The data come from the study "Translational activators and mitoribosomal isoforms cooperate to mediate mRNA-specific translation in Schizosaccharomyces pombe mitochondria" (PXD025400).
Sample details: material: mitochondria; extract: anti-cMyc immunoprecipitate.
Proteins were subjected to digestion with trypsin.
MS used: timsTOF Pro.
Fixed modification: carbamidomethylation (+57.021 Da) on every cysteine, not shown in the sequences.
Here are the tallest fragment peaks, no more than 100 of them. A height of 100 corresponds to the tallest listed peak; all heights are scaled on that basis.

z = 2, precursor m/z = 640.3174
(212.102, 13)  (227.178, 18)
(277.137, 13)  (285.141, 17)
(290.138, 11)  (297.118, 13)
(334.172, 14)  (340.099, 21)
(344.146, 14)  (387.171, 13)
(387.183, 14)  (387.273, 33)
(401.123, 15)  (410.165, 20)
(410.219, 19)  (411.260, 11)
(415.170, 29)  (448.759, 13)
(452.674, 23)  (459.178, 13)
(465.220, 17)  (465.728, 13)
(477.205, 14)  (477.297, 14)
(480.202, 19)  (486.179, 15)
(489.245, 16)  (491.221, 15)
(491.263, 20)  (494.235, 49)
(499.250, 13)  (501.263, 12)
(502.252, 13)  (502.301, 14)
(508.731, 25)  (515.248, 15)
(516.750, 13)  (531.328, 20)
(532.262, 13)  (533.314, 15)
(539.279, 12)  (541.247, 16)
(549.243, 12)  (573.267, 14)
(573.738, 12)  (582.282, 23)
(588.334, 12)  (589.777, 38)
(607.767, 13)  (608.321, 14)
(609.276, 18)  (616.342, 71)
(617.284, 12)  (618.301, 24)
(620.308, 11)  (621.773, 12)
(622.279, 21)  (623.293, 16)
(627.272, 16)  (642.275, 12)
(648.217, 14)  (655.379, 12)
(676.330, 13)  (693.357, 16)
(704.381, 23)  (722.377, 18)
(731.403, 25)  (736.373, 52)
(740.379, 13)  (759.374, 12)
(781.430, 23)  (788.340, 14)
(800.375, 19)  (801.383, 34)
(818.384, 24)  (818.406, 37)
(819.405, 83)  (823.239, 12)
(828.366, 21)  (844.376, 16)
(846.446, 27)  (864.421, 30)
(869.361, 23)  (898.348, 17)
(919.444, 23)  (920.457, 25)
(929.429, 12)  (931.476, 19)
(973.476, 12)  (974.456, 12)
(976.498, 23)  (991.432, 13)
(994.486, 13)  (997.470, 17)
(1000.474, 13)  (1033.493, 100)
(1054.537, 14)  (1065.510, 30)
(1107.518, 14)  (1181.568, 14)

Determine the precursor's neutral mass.
Result 1278.620 Da; calc: (m/z − 1.00728) × 2.

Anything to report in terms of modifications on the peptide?
No, none to report.

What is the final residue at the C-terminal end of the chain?
Arginine (R).

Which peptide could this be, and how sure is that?
VFNTDSNDLVR [near certain, 99%]

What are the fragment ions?
387.273 is y3, 502.301 is y4, 616.342 is y5, 818.406 is y7, 919.444 is y8, 1033.493 is y9, 801.383 is y7-NH3, 508.731 is y9-NH3(2+)

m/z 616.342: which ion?
The peak at m/z 616.342 belongs to y5, i.e. the last 5 residues (NDLVR), charge 1+.

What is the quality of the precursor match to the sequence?
The computed m/z is 640.3175; the error is therefore -0.1 ppm.